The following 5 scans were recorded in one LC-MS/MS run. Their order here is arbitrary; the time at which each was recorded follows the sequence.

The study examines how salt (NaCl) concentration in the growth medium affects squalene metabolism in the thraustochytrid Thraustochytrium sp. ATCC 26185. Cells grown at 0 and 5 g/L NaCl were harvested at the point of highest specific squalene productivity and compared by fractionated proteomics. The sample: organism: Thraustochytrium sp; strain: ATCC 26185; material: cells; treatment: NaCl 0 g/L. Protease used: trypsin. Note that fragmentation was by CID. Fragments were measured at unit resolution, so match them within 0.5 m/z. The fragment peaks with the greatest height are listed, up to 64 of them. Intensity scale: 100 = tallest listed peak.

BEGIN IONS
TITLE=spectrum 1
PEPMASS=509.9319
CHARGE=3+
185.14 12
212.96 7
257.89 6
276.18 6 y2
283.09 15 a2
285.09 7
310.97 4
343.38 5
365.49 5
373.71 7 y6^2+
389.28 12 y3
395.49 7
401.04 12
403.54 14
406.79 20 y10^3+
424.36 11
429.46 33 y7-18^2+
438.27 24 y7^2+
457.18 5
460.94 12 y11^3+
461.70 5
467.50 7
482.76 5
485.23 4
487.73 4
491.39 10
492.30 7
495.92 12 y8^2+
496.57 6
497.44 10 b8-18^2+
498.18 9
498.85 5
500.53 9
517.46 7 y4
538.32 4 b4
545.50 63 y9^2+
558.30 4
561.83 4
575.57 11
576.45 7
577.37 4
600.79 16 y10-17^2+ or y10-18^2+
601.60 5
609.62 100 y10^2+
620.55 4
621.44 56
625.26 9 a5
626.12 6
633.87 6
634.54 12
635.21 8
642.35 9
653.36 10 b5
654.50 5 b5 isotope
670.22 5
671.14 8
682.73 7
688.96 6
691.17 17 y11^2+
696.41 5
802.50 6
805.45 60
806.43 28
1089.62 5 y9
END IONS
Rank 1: FYKVDENDKITR - 99%
tR = 20.1 min

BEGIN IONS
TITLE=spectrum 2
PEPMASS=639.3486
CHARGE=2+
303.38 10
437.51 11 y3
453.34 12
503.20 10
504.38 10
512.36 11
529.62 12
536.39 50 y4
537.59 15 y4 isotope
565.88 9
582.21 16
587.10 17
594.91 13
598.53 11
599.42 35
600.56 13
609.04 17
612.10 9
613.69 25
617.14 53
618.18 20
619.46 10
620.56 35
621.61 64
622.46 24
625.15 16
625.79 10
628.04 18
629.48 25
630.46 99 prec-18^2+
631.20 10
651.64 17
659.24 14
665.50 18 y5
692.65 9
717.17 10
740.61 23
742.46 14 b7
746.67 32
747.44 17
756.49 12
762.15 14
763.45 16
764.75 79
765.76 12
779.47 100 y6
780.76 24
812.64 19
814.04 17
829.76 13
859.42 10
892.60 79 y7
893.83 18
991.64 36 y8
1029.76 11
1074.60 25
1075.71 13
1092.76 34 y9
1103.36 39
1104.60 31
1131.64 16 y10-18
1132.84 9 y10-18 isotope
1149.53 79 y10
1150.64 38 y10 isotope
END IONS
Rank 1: KGTVLNEVFDR - 99%
tR = 32.3 min

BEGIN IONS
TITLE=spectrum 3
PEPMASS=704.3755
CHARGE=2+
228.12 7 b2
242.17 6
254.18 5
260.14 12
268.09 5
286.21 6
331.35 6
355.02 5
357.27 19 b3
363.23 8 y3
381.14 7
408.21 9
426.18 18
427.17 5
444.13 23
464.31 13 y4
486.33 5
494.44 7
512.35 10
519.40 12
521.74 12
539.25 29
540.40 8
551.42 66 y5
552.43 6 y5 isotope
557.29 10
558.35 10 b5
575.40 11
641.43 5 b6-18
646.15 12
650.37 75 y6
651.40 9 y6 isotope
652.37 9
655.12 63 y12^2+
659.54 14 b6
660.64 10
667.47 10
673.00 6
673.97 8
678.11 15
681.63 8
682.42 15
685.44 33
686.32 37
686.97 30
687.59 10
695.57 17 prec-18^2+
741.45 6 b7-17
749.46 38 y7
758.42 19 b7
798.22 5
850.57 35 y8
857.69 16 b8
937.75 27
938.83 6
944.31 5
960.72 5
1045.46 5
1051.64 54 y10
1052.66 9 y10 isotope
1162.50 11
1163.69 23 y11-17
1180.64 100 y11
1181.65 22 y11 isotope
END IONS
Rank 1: VKENSTVVSTSTR - 99%
tR = 11.4 min

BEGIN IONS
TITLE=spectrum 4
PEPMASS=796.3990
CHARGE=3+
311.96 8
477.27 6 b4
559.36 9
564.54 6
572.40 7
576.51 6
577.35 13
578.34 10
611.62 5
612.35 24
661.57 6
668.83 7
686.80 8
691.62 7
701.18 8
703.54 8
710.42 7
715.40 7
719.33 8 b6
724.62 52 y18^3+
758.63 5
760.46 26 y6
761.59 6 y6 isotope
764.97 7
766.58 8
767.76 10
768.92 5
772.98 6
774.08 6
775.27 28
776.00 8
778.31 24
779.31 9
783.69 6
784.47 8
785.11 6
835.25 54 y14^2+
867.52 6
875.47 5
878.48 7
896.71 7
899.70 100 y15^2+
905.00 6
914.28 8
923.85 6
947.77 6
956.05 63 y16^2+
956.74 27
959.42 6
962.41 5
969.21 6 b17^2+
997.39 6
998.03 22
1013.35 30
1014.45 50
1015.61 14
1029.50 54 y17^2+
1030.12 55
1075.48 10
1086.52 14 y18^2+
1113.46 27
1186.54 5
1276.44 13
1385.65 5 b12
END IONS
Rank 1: DTIM(ox)IEGM(ox)ELGYKNPVLFER - 99%
tR = 49.8 min

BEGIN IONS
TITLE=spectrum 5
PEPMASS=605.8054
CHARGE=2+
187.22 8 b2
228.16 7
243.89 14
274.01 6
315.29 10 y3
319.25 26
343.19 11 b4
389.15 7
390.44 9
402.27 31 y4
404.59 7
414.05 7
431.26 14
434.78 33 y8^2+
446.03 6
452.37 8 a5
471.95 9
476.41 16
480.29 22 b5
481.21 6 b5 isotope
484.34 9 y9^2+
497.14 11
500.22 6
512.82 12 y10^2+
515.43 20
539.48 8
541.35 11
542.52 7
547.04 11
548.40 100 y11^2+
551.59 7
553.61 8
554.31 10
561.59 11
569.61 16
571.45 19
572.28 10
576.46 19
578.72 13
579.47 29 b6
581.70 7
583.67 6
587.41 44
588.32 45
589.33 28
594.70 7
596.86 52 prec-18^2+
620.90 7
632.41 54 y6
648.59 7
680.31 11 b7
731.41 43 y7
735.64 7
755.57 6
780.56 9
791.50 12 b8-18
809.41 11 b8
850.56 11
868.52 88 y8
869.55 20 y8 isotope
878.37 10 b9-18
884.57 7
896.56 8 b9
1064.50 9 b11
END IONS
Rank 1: DAGVHVTESPAK - 99%
tR = 13.2 min